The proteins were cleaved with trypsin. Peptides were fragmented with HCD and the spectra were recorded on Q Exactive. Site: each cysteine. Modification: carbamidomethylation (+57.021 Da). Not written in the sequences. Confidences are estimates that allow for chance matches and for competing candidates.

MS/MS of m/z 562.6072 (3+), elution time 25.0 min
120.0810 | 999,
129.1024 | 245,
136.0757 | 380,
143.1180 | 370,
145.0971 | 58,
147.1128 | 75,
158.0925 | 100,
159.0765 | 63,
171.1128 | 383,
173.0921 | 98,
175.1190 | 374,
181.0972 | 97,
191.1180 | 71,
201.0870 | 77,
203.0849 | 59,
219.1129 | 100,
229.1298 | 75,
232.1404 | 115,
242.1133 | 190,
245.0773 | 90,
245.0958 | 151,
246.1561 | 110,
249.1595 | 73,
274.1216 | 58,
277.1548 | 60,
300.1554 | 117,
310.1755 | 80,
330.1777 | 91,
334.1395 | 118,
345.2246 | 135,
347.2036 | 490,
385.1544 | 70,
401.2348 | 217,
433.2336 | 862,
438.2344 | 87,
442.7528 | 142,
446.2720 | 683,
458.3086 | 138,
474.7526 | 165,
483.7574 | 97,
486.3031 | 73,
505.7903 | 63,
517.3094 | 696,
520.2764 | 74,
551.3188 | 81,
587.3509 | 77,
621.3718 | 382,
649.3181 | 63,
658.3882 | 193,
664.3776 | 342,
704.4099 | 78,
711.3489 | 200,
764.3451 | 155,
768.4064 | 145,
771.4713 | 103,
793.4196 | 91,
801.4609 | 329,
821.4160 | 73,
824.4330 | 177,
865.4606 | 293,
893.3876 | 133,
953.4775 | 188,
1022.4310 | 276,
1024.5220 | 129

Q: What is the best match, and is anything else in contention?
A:
- KLYDEDEEFAVTAR - almost certain, 99%

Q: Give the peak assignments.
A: 120.0810 [imm F] | 136.0757 [imm Y] | 143.1180 [AV-CO internal] | 145.0971 [TA-CO internal] | 158.0925 [y(1)-NH3+] | 171.1128 [AV internal] | 173.0921 [TA internal] | 175.1190 [y(1)+] | 191.1180 [FA-CO internal] | 219.1129 [FA internal] | 229.1298 [y(2)-NH3+] | 245.0773 [DE internal] | 246.1561 [y(2)+] | 249.1595 [LY-CO internal] | 277.1548 [LY internal] | 330.1777 [y(3)-NH3+] | 347.2036 [y(3)+] | 446.2720 [y(4)+] | 517.3094 [y(5)+] | 520.2764 [b(4)+] | 649.3181 [b(5)+] | 664.3776 [y(6)+] | 764.3451 [b(6)+] | 793.4196 [y(7)+] | 893.3876 [b(7)+] | 1022.4310 [b(8)+]
Probably co-isolated: ASTPM(ox)YLLGR (2+, m/z 562.79): 159.0765 [b(2)+] | 232.1404 [y(2)+] | 345.2246 [y(3)+] | 458.3086 [y(4)+] | 621.3718 [y(5)+] | 768.4064 [y(6)+] | 865.4606 [y(7)+]